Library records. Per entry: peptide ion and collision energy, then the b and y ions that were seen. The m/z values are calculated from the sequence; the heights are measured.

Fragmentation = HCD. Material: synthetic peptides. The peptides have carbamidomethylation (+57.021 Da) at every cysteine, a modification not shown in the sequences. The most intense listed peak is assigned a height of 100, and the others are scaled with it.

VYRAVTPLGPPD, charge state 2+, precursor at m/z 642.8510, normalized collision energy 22
231.098 (10)[y(2)]  263.139 (1)[b(2)]  328.150 (100)[y(3)]  385.172 (50)[y(4)]  394.227 (1)[b(7)++]
419.240 (5)[b(3)]  479.279 (12)[b(9)++]  490.277 (2)[b(4)]  498.256 (1)[y(5)]  527.806 (38)[b(10)++]
576.332 (11)[b(11)++]  589.346 (36)[b(5)]  595.309 (54)[y(6)]  690.393 (51)[b(6)]  696.356 (31)[y(7)]
866.462 (3)[y(9)]  900.530 (50)[b(8)]  957.552 (89)[b(9)]  1022.563 (3)[y(10)]  1054.604 (3)[b(10)]

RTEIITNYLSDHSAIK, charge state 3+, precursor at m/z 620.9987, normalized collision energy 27
147.113 (16)[y(1)]  260.197 (2)[y(2)]  278.166 (5)[y(5)++]  307.187 (4)[b(5)++]  331.234 (1)[y(3)]
335.680 (2)[y(6)++]  357.711 (12)[b(6)++]  379.196 (13)[y(7)++]  387.199 (6)[b(3)]  414.732 (6)[b(7)++]
418.266 (9)[y(4)]  435.738 (14)[y(8)++]  496.264 (20)[b(8)++]  500.283 (30)[b(4)]  517.269 (14)[y(9)++]
552.806 (2)[b(9)++]  555.325 (12)[y(5)]  574.291 (8)[y(10)++]  613.367 (36)[b(5)]  624.815 (13)[y(11)++]
670.352 (13)[y(6)]  714.414 (17)[b(6)]  722.365 (3)[b(12)++]  757.384 (100)[y(7)]  765.881 (9)[b(13)++]
801.400 (19)[b(14)++]  828.457 (76)[b(7)]  857.942 (27)[b(15)++]  870.468 (51)[y(8)]  991.521 (46)[b(8)]
1033.531 (12)[y(9)]  1104.605 (6)[b(9)]  1147.574 (9)[y(10)]  1248.622 (5)[y(11)]  1306.664 (4)[b(11)]

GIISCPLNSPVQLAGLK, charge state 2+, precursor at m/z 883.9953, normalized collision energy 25
147.113 (3)[y(1)]  171.113 (5)[b(2)]  260.197 (1)[y(2)]  284.197 (15)[b(3)]  317.218 (10)[y(3)]
371.229 (11)[b(4)]  388.255 (14)[y(4)]  501.340 (5)[y(5)]  531.260 (17)[b(5)]  618.869 (32)[y(12)++]
628.312 (2)[b(6)]  629.398 (4)[y(6)]  698.884 (28)[y(13)++]  741.396 (4)[b(7)]  742.401 (15)[y(14)++]
798.943 (11)[y(15)++]  825.519 (20)[y(8)]  855.439 (4)[b(8)]  912.551 (22)[y(9)]  942.471 (5)[b(9)]
1026.594 (17)[y(10)]  1139.678 (4)[y(11)]  1236.731 (100)[y(12)]  1266.651 (1)[b(12)]  1379.735 (3)[b(13)]
1396.762 (12)[y(13)]  1450.772 (3)[b(14)]  1483.794 (15)[y(14)]  1620.878 (1)[b(16)]

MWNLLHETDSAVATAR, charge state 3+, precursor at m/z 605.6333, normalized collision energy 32
175.119 (20)[y(1)]  209.624 (2)[y(4)++]  246.156 (7)[y(2)]  259.158 (2)[y(5)++]  318.127 (38)[b(2)]
347.204 (31)[y(3)]  398.202 (3)[b(6)++]  418.241 (100)[y(4)]  432.170 (12)[b(3)]  517.309 (67)[y(5)]
545.254 (6)[b(4)]  570.761 (8)[b(9)++]  579.281 (73)[y(11)++]  588.346 (21)[y(6)]  614.277 (6)[b(10)++]
635.823 (24)[y(12)++]  658.338 (3)[b(5)]  675.378 (34)[y(7)]  692.365 (16)[y(13)++]  749.386 (74)[y(14)++]
790.405 (21)[y(8)]  795.397 (4)[b(6)]  842.426 (55)[y(15)++]  891.453 (43)[y(9)]  924.440 (3)[b(7)]
1020.496 (55)[y(10)]  1025.487 (2)[b(8)]  1140.514 (7)[b(9)]  1157.555 (47)[y(11)]  1227.546 (3)[b(10)]
1270.639 (9)[y(12)]  1298.583 (8)[b(11)]

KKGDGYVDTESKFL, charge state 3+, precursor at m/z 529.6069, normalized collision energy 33
129.102 (100)[b(2)++]  132.102 (22)[y(1)]  257.197 (12)[b(2)]  279.170 (17)[y(2)]  312.174 (3)[y(5)++]
314.219 (1)[b(3)]  325.169 (14)[b(6)++]  362.697 (8)[y(6)++]  374.703 (8)[b(7)++]  407.265 (16)[y(3)]
429.246 (8)[b(4)]  432.217 (19)[b(8)++]  482.740 (3)[b(9)++]  486.267 (6)[b(5)]  494.297 (35)[y(4)]
547.262 (2)[b(10)++]  623.340 (17)[y(5)]  649.330 (80)[b(6)]  654.825 (3)[b(12)++]  724.388 (16)[y(6)]
728.359 (4)[b(13)++]  748.399 (13)[b(7)]  839.415 (21)[y(7)]  863.426 (8)[b(8)]  938.483 (2)[y(8)]
1093.516 (1)[b(10)]  1180.548 (1)[b(11)]

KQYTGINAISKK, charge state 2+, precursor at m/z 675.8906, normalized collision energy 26
147.113 (23)[y(1)]  257.161 (16)[b(2)]  275.208 (8)[y(2)]  362.240 (31)[y(3)]  420.224 (15)[b(3)]
438.732 (5)[b(8)++]  475.324 (7)[y(4)]  521.272 (10)[b(4)]  538.790 (3)[b(10)++]  546.361 (6)[y(5)]
602.838 (25)[b(11)++]  611.843 (82)[y(11)++]  660.404 (12)[y(6)]  691.377 (9)[b(6)]  773.488 (3)[y(7)]
805.420 (4)[b(7)]  830.509 (25)[y(8)]  876.457 (13)[b(8)]  931.557 (38)[y(9)]  989.541 (27)[b(9)]
1076.573 (18)[b(10)]  1094.620 (100)[y(10)]  1204.668 (15)[b(11)]  1222.679 (33)[y(11)]

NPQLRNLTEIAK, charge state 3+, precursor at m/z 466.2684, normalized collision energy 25
147.113 (22)[y(1)]  212.103 (7)[b(2)]  218.150 (15)[y(2)]  281.166 (7)[y(5)++]  305.177 (7)[b(5)++]
331.234 (15)[y(3)]  340.162 (7)[b(3)]  418.741 (4)[b(7)++]  460.277 (52)[y(4)]  472.780 (30)[y(8)++]
529.322 (100)[y(9)++]  533.786 (4)[b(9)++]  561.324 (48)[y(5)]  593.351 (74)[y(10)++]  641.878 (85)[y(11)++]
788.451 (7)[y(7)]

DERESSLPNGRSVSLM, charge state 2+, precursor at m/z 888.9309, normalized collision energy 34
150.058 (2)[y(1)]  245.077 (4)[b(2)]  263.142 (3)[y(2)]  401.178 (4)[b(3)]  530.221 (3)[b(4)]
617.253 (1)[b(5)]  621.297 (5)[b(11)++]  664.813 (2)[b(12)++]  692.376 (1)[y(6)]  704.285 (3)[b(6)]
714.347 (1)[b(13)++]  749.397 (3)[y(7)]  757.863 (4)[b(14)++]  766.896 (19)[y(14)++]  814.405 (6)[b(15)++]
817.369 (14)[b(7)]  831.417 (100)[y(15)++]  863.440 (1)[y(8)]  960.493 (19)[y(9)]  1028.464 (2)[b(9)]
1073.577 (4)[y(10)]  1160.609 (3)[y(11)]  1247.641 (5)[y(12)]  1376.684 (2)[y(13)]

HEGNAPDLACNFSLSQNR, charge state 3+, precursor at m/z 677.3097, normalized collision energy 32
175.119 (15)[y(1)]  267.109 (15)[b(2)]  289.162 (9)[y(2)]  361.149 (6)[b(7)++]  417.220 (16)[y(3)]
417.691 (14)[b(8)++]  426.222 (2)[y(7)++]  438.173 (10)[b(4)]  453.209 (9)[b(9)++]  504.252 (67)[y(4)]
509.210 (52)[b(5)]  606.263 (3)[b(6)]  617.337 (45)[y(5)]  663.780 (11)[b(12)++]  704.369 (100)[y(6)]
721.290 (88)[b(7)]  834.374 (39)[b(8)]  851.437 (34)[y(7)]  905.411 (43)[b(9)]  965.480 (37)[y(8)]
1065.442 (10)[b(10)]  1125.511 (29)[y(9)]  1179.485 (17)[b(11)]  1196.548 (7)[y(10)]